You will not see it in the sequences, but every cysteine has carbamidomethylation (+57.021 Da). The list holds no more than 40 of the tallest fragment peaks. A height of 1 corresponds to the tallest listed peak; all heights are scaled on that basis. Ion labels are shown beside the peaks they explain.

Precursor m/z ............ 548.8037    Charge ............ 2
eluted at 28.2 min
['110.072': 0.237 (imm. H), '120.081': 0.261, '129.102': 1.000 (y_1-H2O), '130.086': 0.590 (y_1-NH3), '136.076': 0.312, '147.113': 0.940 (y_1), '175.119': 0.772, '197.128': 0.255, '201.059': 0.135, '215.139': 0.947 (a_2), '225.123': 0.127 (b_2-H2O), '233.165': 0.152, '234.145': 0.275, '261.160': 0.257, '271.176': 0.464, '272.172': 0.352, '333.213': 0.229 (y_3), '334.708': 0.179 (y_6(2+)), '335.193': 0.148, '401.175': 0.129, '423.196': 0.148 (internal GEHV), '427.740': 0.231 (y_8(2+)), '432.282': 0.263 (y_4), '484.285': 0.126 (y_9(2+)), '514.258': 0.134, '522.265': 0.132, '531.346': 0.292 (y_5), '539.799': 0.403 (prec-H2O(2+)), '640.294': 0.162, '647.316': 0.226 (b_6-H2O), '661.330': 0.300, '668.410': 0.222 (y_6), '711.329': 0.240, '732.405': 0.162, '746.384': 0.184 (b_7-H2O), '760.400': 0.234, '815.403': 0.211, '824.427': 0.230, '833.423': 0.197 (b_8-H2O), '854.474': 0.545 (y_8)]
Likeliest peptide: EIGEHVVSVK (very high)
Matched intensity: 57%
Bonds covered: 7 of 9
From protein: Calponin-homology (CH) domain-containing protein (GEV33_006062, A0A8J6HDC3)
Position in protein: 1883-1892
Protein's organism: Tenebrio molitor

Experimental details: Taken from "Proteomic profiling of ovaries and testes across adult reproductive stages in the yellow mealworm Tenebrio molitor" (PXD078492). Origin (species): Tenebrio molitor. Sample conditions: material: ovary; time: 1 days post-eclosion. Digest: trypsin. For these measurements the instrument was Q Exactive HF and fragmentation was done by HCD.